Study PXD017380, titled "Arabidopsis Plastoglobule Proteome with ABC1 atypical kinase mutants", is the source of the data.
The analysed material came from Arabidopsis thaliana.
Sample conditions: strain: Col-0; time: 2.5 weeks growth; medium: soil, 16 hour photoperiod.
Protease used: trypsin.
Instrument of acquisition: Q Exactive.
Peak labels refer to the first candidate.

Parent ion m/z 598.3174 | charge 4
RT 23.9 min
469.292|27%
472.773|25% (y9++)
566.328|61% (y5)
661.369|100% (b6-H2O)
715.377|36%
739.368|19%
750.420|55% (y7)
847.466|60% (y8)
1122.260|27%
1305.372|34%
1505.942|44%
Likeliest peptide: EPQKPVPPSQPSSSPPPSPPPQK - 60% / none of these - 40%
Measured neutral mass: 2389.240 Da